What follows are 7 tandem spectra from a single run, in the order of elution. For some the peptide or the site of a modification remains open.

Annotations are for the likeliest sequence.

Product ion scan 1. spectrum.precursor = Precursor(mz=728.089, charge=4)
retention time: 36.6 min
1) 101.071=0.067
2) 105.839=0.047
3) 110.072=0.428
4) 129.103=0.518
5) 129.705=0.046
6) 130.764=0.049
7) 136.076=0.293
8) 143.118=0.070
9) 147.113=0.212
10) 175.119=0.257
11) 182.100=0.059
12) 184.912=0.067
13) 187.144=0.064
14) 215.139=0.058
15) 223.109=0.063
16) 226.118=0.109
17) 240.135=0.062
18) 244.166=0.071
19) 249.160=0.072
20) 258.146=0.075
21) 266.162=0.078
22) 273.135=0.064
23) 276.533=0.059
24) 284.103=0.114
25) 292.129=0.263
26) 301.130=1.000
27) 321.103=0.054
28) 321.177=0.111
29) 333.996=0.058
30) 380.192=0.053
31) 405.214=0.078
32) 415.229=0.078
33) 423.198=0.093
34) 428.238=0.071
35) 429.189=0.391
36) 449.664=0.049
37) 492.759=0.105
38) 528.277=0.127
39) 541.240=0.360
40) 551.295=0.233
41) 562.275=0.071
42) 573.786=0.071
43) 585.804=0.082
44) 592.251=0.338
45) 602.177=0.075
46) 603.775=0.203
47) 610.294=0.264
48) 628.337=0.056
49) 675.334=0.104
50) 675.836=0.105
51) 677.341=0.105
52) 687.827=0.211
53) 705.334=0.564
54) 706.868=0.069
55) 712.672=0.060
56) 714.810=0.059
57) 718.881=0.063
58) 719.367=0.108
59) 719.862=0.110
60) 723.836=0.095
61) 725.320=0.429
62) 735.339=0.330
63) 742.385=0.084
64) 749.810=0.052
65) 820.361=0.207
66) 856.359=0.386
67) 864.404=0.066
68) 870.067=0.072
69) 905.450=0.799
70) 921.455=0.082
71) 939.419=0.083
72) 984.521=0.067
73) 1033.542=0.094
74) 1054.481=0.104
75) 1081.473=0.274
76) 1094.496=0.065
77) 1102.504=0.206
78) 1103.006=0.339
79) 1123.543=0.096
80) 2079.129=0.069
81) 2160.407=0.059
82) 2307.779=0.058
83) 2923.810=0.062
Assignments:
mz,ion
175.119,y1+
610.294,y5+
725.320,y6+
856.359,y7+
1081.473,y9+
541.240,y9++
1102.504,y19++
735.339,y19+++
870.067,y22+++
301.130,b2+
429.189,b3+
592.251,b4+
705.334,b5+
939.419,y16-NH3++
273.135,a2+
677.341,a5+
226.118,internal PQ
240.135,internal EK-H2O
258.146,internal EK
292.129,internal QY
405.214,internal QYI
101.071,imm. Q
110.072,imm. H
136.076,imm. Y
1103.006,y19++ isotope
Top hit: YHQYIPPDQKGEKNEPQMDSNYAR selected as M+1, 0.80 / YHQYIPPDQKGEKN[Deamidated]EPQMDSNYAR, 0.10
The extra dalton could be deamidation or an isotope peak.
Measured neutral mass: 2908.327 Da (M+1 peak)

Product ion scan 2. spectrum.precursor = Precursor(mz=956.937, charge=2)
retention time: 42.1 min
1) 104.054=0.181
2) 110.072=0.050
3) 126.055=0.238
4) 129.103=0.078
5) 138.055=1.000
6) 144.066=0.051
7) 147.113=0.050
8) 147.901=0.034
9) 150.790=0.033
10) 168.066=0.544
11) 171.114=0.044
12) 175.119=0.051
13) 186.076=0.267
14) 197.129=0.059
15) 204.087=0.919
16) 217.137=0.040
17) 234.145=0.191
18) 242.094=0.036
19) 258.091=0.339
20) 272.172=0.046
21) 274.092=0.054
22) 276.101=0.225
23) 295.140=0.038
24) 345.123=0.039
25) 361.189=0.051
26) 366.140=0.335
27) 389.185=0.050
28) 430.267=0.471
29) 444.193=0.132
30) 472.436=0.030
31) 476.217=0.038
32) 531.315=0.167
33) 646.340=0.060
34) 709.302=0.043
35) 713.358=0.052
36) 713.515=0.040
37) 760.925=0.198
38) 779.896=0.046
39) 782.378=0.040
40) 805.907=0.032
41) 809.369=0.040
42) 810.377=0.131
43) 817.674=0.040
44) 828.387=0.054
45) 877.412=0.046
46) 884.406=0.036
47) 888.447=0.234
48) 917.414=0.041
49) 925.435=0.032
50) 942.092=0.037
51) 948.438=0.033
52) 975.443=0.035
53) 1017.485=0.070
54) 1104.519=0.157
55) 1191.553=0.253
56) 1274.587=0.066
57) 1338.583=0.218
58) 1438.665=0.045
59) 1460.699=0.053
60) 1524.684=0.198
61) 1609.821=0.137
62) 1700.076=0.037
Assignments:
mz,ion
147.113,y1+
234.145,y2+
430.267,y4+
531.315,y5+
646.340,y6+
888.447,y9+
1017.485,y10+
1104.519,y11+
1191.553,y12+
1338.583,y13+
1524.684,y15+
276.101,b3+
389.185,b4+
476.217,b5+
129.103,y1-H2O+
1274.587,y13-CH4SO+
810.377,y16-H2O++
258.091,b3-H2O+
361.189,a4+
104.054,imm. M
Top hit: GSMISVM[Oxidation]SSEGNADTPVSK, 0.99
Monoisotopic mass: 1911.8554 Da
Measured neutral mass: 1911.859 Da

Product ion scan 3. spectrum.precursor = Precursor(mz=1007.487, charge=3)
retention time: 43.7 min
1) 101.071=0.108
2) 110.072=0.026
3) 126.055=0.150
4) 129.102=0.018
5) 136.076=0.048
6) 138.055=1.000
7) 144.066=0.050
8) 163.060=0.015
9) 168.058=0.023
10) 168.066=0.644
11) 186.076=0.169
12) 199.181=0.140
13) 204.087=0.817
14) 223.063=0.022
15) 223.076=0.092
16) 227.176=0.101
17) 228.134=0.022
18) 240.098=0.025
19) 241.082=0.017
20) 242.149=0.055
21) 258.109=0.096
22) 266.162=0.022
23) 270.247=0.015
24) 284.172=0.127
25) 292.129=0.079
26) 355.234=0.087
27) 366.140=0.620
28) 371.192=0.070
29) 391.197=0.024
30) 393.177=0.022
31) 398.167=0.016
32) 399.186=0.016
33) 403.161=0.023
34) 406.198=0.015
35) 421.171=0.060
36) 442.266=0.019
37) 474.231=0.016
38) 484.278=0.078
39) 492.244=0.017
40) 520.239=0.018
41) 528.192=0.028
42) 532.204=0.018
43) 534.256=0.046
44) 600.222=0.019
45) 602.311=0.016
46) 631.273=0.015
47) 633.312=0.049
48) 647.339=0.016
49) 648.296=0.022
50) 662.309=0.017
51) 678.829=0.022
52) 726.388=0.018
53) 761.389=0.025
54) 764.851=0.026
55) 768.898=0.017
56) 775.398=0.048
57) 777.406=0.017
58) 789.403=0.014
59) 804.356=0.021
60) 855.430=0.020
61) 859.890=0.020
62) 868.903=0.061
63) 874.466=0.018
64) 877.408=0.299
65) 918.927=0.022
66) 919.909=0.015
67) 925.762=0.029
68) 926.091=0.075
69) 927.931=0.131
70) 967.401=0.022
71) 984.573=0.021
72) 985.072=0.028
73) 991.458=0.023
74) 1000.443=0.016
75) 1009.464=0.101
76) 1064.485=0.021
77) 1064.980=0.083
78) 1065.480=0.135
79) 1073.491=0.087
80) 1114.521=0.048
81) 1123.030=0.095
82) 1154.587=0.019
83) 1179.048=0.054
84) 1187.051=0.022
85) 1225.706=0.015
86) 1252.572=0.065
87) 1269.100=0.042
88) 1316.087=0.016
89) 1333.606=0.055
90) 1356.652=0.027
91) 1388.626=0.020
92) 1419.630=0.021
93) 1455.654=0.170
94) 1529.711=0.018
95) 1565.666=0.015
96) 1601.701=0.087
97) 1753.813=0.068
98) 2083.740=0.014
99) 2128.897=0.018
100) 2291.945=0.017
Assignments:
mz,ion
284.172,y2+
726.388,y6+
855.430,y7+
1154.587,y10+
1356.652,y12+
678.829,y12++
764.851,y14++
1753.813,y16+
877.408,y16++
927.931,y17++
1009.464,y18++
1073.491,y19++
1123.030,y20++
1187.051,y21++
227.176,b2+
355.234,b3+
484.278,b4+
647.339,b5+
775.398,b6+
874.466,b7+
129.102,y1-H2O+
266.162,y2-H2O+
868.903,y16-NH3++
918.927,y17-H2O++
1064.485,y19-H2O++
1064.980,y19-NH3++
1114.521,y20-NH3++
1388.626,y24-NH3++
199.181,a2+
371.192,internal LQE
391.197,internal YQV
393.177,internal QYT
398.167,internal PQGD
403.161,internal QEY-H2O
421.171,internal QEY
492.244,internal VQYT
520.239,internal EYQV
534.256,internal LQEY
600.222,internal PQGDSD
101.071,imm. Q
110.072,imm. H
136.076,imm. Y
1065.480,y19-NH3++ isotope
Top hit: ILQEYQVQYTPQGDSDNGKENQTVHK selected as M+1, 0.90
Monoisotopic mass: 3018.4319 Da
Measured neutral mass: 3019.439 Da (M+1 peak)

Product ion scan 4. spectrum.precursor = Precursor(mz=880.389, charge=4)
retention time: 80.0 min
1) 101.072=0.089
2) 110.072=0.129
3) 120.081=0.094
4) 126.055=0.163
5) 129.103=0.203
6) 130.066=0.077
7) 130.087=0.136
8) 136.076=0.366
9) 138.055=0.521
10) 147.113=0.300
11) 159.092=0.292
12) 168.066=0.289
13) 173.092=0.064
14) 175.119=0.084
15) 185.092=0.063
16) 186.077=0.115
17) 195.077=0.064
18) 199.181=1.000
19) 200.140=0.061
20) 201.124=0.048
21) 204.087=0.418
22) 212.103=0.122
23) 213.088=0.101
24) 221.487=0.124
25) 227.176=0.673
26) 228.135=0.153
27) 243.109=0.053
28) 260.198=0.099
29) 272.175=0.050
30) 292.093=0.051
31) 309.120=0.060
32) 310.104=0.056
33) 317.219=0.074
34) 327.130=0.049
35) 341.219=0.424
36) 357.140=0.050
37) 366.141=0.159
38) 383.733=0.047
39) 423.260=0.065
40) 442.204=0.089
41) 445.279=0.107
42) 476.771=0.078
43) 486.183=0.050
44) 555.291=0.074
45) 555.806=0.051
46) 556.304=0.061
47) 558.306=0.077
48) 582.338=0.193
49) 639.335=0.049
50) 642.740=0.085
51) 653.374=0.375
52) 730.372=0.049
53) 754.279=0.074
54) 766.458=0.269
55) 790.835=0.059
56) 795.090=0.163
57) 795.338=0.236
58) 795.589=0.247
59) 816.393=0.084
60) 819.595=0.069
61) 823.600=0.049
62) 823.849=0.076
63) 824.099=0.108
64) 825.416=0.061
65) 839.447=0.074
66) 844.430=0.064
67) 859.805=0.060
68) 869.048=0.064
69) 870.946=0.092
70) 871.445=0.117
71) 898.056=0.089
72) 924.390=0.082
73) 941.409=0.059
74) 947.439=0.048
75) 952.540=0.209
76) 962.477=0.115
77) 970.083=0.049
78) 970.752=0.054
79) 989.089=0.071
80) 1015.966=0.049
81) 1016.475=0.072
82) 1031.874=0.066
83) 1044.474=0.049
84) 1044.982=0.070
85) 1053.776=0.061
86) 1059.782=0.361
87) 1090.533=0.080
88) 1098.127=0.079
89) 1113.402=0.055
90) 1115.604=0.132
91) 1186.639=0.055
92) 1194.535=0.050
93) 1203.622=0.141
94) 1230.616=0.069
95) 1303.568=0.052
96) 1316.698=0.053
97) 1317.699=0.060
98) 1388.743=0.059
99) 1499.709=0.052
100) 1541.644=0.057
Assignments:
mz,ion
147.113,y1+
317.219,y3+
445.279,y4+
582.338,y5+
653.374,y6+
766.458,y7+
383.733,y7++
952.540,y8+
476.771,y8++
1115.604,y9+
558.306,y9++
1186.639,y10+
730.372,y13++
816.393,y15++
947.439,y17++
1015.966,y18++
1044.474,y19++
1194.535,y22++
869.048,y24+++
898.056,y25+++
970.083,y27+++
989.089,y28+++
1059.782,y30+++
795.090,y30++++
823.600,y31++++
227.176,b2+
341.219,b3+
129.103,y1-H2O+
130.087,y1-NH3+
199.181,a2+
185.092,internal PD-CO
200.140,internal IN-CO
212.103,internal NP
213.088,internal PD
228.135,internal IN
327.130,internal NPD
357.140,internal PDGS
486.183,internal PDGSE
101.072,imm. Q
110.072,imm. H
136.076,imm. Y
159.092,imm. W
795.338,y30++++ isotope
795.589,y30++++ 2nd isotope
823.849,y31++++ isotope
824.099,y31++++ 2nd isotope
1016.475,y18++ isotope
1044.982,y19++ isotope
Top hit: LINPDGSESGC[Carbamidomethyl]GGWGHMMGDEGSAYWIAHQAVK selected as M+1, 0.90
Monoisotopic mass: 3516.5285 Da
Measured neutral mass: 3517.527 Da (M+1 peak)

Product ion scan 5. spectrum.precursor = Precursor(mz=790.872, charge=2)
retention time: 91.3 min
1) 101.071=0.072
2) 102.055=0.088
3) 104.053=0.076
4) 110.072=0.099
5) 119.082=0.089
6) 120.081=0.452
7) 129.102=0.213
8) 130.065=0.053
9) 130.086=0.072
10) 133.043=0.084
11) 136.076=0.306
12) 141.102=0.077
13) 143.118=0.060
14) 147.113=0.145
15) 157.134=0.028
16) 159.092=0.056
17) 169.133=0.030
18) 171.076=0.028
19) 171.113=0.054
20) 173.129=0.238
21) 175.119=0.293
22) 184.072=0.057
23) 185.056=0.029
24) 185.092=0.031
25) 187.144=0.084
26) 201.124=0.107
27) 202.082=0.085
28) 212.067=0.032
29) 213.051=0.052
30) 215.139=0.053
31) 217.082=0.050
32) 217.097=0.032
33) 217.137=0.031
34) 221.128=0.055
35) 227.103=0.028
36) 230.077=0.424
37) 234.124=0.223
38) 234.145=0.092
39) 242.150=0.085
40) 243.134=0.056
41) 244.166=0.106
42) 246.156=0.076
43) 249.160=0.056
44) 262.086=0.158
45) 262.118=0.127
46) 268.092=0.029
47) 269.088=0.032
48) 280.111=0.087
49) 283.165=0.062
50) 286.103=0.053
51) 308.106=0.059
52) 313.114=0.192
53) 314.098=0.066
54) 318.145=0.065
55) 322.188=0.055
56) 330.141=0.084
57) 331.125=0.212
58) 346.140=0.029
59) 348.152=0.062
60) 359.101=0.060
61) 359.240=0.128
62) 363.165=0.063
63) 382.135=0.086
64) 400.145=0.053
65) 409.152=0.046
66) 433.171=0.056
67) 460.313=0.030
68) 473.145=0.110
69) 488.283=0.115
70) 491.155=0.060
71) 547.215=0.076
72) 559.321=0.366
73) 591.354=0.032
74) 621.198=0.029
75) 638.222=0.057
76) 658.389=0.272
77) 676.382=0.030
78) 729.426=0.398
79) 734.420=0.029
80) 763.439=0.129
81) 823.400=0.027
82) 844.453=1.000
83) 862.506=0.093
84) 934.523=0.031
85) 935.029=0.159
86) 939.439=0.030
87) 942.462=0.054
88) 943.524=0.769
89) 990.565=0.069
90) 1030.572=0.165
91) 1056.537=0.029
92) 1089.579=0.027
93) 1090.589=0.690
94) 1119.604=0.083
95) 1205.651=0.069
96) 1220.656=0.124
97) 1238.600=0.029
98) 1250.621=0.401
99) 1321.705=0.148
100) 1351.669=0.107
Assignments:
mz,ion
175.119,y1+
246.156,y2+
359.240,y3+
488.283,y4+
559.321,y5+
658.389,y6+
729.426,y7+
844.453,y8+
943.524,y9+
1090.589,y10+
1250.621,y11+
1351.669,y12+
230.077,b2+
331.125,b3+
491.155,b4+
638.222,b5+
212.067,b2-H2O+
213.051,b2-NH3+
313.114,b3-H2O+
314.098,b3-NH3+
473.145,b4-H2O+
621.198,b5-NH3+
202.082,a2+
143.118,internal AV-CO
171.113,internal AV
215.139,internal EL-CO
242.150,internal AVA
243.134,internal EL
262.086,internal TC[Carbamidomethyl]
280.111,internal C[Carbamidomethyl]F-CO
308.106,internal C[Carbamidomethyl]F
409.152,internal TC[Carbamidomethyl]F
102.055,imm. E
120.081,imm. F
133.043,imm. C(cam)
Top hit: N[Deamidated]NTC[Carbamidomethyl]FVDAVAELAR, 0.55 / NN[Deamidated]TC[Carbamidomethyl]FVDAVAELAR, 0.45
The doubt is over which residue is modified.
Measured neutral mass: 1579.729 Da

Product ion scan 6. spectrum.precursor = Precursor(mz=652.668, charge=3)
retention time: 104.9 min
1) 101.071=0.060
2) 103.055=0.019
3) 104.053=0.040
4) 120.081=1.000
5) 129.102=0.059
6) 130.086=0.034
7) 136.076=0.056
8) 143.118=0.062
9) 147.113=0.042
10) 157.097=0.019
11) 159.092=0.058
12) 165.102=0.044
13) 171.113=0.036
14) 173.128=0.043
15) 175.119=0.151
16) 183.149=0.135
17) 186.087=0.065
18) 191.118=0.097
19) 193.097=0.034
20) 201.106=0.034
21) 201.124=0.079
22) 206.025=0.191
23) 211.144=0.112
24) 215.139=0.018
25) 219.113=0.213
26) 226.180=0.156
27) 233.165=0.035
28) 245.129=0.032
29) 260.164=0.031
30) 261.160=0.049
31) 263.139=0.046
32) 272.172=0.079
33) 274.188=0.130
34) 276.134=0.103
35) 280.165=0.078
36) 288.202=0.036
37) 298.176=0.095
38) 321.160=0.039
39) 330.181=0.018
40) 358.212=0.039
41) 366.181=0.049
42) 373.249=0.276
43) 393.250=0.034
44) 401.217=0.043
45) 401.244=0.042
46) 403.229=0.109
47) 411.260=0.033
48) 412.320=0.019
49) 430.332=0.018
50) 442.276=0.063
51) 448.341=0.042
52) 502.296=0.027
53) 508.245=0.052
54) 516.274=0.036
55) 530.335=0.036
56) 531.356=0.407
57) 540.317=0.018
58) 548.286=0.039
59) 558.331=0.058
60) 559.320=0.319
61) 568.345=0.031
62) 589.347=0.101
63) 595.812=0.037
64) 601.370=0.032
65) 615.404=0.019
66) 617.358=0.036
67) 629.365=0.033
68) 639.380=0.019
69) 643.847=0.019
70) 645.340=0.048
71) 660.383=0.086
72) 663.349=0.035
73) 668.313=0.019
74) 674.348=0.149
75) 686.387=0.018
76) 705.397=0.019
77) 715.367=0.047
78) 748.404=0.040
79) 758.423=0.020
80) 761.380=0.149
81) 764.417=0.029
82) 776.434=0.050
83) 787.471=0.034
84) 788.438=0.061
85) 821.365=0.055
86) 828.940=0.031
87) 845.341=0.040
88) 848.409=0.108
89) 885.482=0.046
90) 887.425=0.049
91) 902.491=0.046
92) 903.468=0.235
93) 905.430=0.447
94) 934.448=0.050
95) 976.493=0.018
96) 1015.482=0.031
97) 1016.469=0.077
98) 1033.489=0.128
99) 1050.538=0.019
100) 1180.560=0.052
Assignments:
mz,ion
175.119,y1+
274.188,y2+
403.229,y3+
502.296,y4+
559.320,y5+
280.165,y5++
674.348,y6+
761.380,y7+
848.409,y8+
905.430,y9+
1033.489,y10+
1180.560,y11+
219.113,b2+
366.181,b3+
663.349,b6+
776.434,b7+
887.425,y9-H2O+
1015.482,y10-H2O+
1016.469,y10-NH3+
508.245,y10-H2O++
645.340,b6-H2O+
758.423,b7-H2O+
191.118,a2+
129.102,internal GV-CO
157.097,internal GV
173.128,internal LS-CO
183.149,internal PL-CO
186.087,internal QG
201.124,internal LS
211.144,internal PL
233.165,internal LF-CO
245.129,internal FP
261.160,internal LF
276.134,internal FQ
298.176,internal PLS
358.212,internal FPL
411.260,internal PLSL
558.331,internal PLSLF
686.387,internal PLSLFQ
101.071,imm. Q
120.081,imm. F
Top hit: FAFPLSLFQGSSDGVEVR, 0.99
Monoisotopic mass: 1954.9789 Da
Measured neutral mass: 1954.982 Da

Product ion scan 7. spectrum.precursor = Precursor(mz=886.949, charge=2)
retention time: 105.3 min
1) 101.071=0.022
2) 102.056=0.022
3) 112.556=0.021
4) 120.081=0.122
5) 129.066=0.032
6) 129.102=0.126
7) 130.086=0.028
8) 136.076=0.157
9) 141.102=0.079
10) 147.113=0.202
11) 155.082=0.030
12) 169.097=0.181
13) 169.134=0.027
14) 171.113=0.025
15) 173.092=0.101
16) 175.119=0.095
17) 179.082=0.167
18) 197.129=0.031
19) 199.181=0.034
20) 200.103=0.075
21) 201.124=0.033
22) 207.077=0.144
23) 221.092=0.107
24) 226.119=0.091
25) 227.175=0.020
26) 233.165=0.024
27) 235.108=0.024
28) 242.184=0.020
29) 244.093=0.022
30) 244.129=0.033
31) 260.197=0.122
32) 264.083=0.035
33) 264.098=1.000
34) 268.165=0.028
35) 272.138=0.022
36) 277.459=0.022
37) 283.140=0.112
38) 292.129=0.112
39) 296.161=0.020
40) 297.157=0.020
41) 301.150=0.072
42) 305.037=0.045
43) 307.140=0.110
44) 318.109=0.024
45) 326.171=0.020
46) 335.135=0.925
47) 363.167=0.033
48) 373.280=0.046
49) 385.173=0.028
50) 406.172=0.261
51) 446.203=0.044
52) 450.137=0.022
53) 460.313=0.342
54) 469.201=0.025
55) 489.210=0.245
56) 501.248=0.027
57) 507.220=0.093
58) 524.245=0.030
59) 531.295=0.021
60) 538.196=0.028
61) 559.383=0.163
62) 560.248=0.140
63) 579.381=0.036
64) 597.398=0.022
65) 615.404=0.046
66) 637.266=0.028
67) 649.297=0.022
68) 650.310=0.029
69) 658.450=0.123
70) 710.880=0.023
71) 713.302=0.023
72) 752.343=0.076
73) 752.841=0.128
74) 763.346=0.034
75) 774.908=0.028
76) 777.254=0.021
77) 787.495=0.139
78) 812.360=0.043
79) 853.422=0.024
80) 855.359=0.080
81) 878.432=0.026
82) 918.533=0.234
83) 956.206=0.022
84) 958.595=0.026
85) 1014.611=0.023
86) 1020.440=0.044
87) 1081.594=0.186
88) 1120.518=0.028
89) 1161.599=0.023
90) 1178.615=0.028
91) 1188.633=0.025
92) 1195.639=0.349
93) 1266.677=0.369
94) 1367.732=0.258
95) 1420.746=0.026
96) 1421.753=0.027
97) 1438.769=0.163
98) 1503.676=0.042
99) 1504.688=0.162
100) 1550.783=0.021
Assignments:
mz,ion
147.113,y1+
260.197,y2+
373.280,y3+
460.313,y4+
559.383,y5+
658.450,y6+
787.495,y7+
918.533,y8+
1081.594,y9+
1195.639,y10+
1266.677,y11+
1367.732,y12+
1438.769,y13+
207.077,b1+
264.098,b2+
335.135,b3+
406.172,b4+
507.220,b5+
855.359,b8+
129.102,y1-H2O+
130.086,y1-NH3+
242.184,y2-H2O+
1178.615,y10-NH3+
1420.746,y13-H2O+
710.880,y13-H2O++
774.908,y15-H2O++
489.210,b5-H2O+
560.248,b6-H2O+
179.082,a1+
307.140,a3+
878.432,precursor-NH3++
101.071,internal GA-CO
129.066,internal GA
155.082,internal AT-H2O
173.092,internal AT
199.181,internal LL-CO
200.103,internal GAA
201.124,internal SL
226.119,internal AAT-H2O
227.175,internal LL
244.129,internal AAT
301.150,internal GAAT
538.196,internal NYME
102.056,imm. E
136.076,imm. Y
1421.753,y13-H2O+ isotope
Top hit: [Carbamyl]-YGAATANYMEVVSLLK, 0.99
Monoisotopic mass: 1771.8815 Da
Measured neutral mass: 1771.883 Da

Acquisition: The biological material was derived from Homo sapiens. The sample: material: bladder tissue; method: LC-MS/MS, Q Exactive HF. enzyme=trypsin. Tandem mass spectra were obtained by HCD.